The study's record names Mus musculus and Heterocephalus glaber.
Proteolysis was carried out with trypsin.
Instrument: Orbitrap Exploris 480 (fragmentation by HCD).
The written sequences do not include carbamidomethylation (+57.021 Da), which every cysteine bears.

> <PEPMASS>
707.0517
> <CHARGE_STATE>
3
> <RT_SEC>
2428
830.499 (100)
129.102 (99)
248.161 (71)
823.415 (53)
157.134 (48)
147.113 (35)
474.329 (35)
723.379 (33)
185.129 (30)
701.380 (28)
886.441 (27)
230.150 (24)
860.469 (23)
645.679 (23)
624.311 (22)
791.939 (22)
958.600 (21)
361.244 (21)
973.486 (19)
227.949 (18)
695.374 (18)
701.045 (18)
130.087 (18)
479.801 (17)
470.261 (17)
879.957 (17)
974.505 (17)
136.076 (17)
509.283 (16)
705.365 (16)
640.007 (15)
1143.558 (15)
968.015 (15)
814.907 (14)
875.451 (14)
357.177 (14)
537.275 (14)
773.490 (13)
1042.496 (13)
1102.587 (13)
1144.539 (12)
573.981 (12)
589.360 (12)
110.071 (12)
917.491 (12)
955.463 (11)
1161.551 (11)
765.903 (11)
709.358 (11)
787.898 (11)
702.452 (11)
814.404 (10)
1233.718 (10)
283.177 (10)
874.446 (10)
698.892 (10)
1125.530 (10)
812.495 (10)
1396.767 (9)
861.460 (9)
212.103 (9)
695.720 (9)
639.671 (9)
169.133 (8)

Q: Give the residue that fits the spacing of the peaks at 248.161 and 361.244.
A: The gap is 113.083, which matches leucine or isoleucine (L/I), residue mass 113.084.

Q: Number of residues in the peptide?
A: 20 residues.

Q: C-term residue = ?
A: Lysine (K)

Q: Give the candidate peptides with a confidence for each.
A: ALTNHSVYSSTKGALDILTK (99%)

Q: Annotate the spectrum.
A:
Imm-H: 110.071
y(1)-H2O: 129.102
y(1)-NH3: 130.087
Imm-Y: 136.076
y(1): 147.113
a(2): 157.134
b(2): 185.129
y(2)-H2O: 230.150
y(2): 248.161
int(GALD): 357.177
y(3): 361.244
y(4): 474.329
y(9)++: 479.801
a(5): 509.283
b(5): 537.275
y(5): 589.360
b(6): 624.311
y(18)+++: 645.679
y(13)++: 698.892
prec-H2O+++: 701.045
prec-NH3+++: 701.380
b(7)-H2O: 705.365
b(14)++: 709.358
b(7): 723.379
b(15)++: 765.903
y(15)++: 791.939
y(8)-H2O: 812.495
b(16)-H2O++: 814.404
b(16)-NH3++: 814.907
b(16)++: 823.415
y(8): 830.499
y(16)++: 860.469
b(17)++: 879.957
b(8): 886.441
y(17)++: 917.491
b(9)-H2O: 955.463
y(9): 958.600
y(18)++: 968.015
b(9): 973.486
b(10)-H2O: 1042.496
b(11)-NH3: 1144.539
b(11): 1161.551
y(12): 1233.718
y(13): 1396.767